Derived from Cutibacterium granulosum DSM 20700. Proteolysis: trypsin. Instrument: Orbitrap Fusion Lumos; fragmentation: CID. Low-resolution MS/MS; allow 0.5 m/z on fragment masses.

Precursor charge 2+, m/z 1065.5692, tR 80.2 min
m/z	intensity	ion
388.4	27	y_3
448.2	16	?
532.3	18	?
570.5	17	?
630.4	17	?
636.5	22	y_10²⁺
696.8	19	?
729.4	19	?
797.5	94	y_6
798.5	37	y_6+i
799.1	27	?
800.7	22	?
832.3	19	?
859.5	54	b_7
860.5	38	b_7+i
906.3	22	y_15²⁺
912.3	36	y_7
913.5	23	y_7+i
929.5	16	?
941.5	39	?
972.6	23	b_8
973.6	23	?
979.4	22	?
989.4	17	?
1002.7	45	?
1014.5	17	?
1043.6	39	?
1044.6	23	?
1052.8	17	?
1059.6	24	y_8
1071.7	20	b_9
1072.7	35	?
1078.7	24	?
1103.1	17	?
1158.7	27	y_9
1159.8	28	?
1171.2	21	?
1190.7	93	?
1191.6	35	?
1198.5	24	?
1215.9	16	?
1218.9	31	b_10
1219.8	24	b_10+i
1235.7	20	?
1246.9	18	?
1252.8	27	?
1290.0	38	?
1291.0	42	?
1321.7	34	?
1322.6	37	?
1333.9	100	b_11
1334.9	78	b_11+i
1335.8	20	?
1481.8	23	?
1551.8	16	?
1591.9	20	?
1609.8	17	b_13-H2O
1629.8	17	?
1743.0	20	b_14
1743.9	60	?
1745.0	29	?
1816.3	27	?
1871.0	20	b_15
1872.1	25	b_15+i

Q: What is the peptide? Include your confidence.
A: YRLPLSEIVFDFFDQLK
How sure: 99%
Other candidates: none found

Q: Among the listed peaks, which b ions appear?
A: b7, b8, b9, b10, b11, b14 and b15.

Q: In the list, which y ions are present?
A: y3, y6, y7, y8, y9, y10 and y15.

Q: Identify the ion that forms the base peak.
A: The ion b_11 accounts for m/z 1333.9: the first 11 residues (YRLPLSEIVFD), charge 1+.